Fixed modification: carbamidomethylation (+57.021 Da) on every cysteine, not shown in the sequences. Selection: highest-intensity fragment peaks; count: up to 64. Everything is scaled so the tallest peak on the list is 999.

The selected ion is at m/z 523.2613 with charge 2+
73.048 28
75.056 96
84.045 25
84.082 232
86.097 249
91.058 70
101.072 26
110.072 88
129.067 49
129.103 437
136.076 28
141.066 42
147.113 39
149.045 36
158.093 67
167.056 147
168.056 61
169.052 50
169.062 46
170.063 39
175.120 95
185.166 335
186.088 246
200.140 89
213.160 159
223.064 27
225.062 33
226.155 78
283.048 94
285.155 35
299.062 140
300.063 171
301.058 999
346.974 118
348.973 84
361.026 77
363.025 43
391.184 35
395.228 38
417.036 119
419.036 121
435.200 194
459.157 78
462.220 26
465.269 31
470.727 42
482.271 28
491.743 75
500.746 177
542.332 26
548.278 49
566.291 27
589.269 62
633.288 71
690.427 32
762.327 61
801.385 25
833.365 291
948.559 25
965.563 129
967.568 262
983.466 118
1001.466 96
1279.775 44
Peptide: VLAEGNADEK - 99%
PTMs: none
Elemental formula: C43H72N12O18
Calculated monoisotopic mass: 1044.5088 Da
Matched intensity: 29%
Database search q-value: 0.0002
Neutral mass: 1044.508 Da
Assigned peaks: 129.103: y1-18; 185.166: a2; 833.365: y8; 86.097: immonium L/I; 84.082: immonium K-17; 213.160: b2; 633.288: y6; 762.327: y7; 147.113: y1; 395.228: b4-18; 391.184: y3; 566.291: b6-18; 462.220: y4; 84.045: immonium E-18

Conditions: In terms of species, the sample is from Enterobacter cloacae. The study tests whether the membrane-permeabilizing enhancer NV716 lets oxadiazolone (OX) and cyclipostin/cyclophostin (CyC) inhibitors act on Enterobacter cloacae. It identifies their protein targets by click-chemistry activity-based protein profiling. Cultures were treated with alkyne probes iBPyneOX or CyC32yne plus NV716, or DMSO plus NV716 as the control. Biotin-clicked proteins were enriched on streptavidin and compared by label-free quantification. Experimental condition: strain: ATCC 23355; material: cell lysate; extract: streptavidin enrichment of click-labelled proteins. The peptides come from proteins digested with trypsin. Acquisition was done on Q Exactive Plus. Peaks come from MaxQuant's processed lists, in which most multiply charged fragments are given as 1+.